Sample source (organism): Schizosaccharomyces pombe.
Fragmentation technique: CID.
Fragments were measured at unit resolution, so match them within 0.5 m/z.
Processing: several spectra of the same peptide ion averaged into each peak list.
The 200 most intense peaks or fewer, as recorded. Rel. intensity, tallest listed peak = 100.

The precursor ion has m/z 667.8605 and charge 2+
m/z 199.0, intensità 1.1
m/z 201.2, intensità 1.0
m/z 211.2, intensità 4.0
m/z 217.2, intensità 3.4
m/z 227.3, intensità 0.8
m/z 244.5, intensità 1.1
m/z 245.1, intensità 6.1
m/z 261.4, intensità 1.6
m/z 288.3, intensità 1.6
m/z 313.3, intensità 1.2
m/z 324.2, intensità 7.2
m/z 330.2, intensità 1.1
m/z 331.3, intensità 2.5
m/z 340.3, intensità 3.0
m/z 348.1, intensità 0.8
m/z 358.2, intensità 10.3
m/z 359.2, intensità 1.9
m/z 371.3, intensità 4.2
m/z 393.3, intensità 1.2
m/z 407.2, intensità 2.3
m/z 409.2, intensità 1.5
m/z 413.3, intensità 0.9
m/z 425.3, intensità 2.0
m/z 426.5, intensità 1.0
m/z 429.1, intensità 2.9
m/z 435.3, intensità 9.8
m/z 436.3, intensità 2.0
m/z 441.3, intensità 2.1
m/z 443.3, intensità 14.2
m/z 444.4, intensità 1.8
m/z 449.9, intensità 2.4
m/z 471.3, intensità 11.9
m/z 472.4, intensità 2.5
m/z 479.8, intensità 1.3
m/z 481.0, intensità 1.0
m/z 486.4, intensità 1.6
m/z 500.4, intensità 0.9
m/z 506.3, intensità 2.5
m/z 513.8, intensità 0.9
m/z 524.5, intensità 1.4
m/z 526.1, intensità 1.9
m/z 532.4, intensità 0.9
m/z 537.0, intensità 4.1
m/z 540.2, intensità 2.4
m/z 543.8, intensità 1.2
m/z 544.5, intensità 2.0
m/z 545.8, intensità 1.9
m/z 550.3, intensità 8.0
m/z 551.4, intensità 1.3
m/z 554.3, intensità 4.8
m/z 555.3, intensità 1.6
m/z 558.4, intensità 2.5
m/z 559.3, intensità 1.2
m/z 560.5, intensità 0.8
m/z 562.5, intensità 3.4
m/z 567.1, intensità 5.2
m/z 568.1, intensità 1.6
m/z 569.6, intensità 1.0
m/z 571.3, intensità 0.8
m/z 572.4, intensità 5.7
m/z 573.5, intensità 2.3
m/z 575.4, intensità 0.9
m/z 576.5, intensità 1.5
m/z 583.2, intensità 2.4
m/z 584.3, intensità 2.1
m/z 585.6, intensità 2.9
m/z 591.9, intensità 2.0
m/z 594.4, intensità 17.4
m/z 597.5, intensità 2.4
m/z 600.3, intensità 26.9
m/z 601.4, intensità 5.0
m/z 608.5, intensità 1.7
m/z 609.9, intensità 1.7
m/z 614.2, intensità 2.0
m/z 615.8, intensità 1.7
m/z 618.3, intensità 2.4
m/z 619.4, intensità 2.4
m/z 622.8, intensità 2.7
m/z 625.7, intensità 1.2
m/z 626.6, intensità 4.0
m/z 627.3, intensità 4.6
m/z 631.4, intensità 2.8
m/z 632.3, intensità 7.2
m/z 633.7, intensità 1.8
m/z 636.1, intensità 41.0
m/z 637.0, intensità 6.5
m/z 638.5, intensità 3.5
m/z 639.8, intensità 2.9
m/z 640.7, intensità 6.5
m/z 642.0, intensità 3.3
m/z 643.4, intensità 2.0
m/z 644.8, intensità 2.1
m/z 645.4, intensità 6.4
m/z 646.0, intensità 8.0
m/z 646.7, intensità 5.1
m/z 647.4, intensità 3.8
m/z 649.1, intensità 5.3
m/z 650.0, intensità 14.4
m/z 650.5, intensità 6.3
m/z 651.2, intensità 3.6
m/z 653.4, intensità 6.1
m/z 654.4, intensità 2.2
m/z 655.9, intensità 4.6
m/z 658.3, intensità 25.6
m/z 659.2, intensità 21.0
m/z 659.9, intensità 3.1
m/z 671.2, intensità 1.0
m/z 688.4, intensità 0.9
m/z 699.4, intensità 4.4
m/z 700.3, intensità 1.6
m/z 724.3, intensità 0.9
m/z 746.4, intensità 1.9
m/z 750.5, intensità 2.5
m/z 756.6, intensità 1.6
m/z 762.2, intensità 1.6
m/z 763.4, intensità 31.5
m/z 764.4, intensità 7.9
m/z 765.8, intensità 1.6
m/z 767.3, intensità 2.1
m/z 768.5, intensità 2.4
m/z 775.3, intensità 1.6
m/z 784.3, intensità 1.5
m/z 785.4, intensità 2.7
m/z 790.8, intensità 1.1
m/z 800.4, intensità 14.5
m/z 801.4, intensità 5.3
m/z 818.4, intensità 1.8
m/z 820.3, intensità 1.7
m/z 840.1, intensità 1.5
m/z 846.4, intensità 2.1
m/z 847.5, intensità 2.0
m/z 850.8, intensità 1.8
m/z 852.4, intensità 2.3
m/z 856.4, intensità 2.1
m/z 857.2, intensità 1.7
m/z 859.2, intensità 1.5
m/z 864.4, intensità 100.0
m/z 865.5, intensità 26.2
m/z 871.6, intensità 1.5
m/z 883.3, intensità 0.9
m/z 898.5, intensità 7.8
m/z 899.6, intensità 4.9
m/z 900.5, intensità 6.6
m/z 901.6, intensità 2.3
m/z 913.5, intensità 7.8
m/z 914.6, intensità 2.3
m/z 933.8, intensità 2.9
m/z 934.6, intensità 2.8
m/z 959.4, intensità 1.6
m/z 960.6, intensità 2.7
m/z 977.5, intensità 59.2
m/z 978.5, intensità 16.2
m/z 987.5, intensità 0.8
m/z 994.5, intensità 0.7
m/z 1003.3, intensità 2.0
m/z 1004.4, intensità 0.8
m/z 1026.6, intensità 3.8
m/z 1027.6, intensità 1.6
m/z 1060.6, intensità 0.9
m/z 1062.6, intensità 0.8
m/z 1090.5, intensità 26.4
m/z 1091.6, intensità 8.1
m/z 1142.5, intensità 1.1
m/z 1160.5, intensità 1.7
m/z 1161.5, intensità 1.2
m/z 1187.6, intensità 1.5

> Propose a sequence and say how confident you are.
FPIITVNDM[Oxidation]IR [0.99]

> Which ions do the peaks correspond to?
864.4 is y7, 977.5 is y8, 763.4 is y6, 1090.5 is y9, 865.5 is y7 M+1, 594.4 is y10^2, 978.5 is y8 M+1, 443.3 is a4, 471.3 is b4, 358.2 is b3, 435.3 is y3, 1091.6 is y9 M+1, 550.3 is y4, 764.4 is y6 M+1, 900.5 is b8, 653.4 is b6-H2O, 245.1 is b2, 572.4 is b5, 554.3 is b5-H2O, 217.2 is a2, 785.4 is b7, 472.4 is b4 M+1, 768.5 is b7-NH3, 901.6 is b8 M+1, 573.5 is b5 M+1, 654.4 is b6-H2O M+1, 846.4 is y7-H2O, 436.3 is y3 M+1, 359.2 is b3 M+1, 555.3 is b5-H2O M+1, 551.4 is y4 M+1

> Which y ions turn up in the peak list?
y3, y4, y6, y7, y8, y9 and y10.